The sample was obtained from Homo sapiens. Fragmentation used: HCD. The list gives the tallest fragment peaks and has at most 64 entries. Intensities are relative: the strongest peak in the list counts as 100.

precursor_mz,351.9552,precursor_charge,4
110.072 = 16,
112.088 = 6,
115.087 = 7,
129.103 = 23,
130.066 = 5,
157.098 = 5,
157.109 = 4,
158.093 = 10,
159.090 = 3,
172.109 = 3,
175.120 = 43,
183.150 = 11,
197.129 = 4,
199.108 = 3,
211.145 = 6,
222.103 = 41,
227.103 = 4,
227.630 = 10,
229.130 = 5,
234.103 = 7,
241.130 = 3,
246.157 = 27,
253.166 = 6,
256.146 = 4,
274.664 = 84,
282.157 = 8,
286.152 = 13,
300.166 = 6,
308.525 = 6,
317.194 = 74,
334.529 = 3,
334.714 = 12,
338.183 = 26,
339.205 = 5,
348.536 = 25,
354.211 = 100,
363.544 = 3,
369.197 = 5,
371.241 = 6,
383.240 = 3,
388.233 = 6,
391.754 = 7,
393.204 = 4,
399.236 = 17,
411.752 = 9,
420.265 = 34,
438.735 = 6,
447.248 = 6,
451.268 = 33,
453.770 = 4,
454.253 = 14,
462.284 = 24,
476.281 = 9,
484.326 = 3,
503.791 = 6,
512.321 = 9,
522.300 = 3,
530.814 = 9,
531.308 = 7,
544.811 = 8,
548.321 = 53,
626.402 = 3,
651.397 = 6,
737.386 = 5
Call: REILRPWHAAR
Assignment confidence: confident
PTMs: none
Formula: C63H101N23O14
Protein match: Metastasis-associated protein MTA1 (MTA1, Q13330)
Location: 487-497
Protein's organism: Homo sapiens
Measured neutral mass: 1403.792 Da
Annotation: H immonium (110.072), R-NH3 immonium (112.088), y1-H2O (157.109), y1-NH3 (158.093), W immonium (159.090), y1 (175.120), y4++ (227.630), y2-NH3 (229.130), y2 (246.157), b2 (286.152), y3-NH3 (300.166), y3 (317.194), b5++ (334.714), b8+++ (363.544), y6++ (369.197), a3 (371.241), b6++ (383.240), b3 (399.236), y7-NH3++ (438.735), y7++ (447.248), y4 (454.253), b7++ (476.281), a4 (484.326), y8++ (503.791), b4 (512.321), b8++ (544.811), b5-NH3 (651.397), y6 (737.386)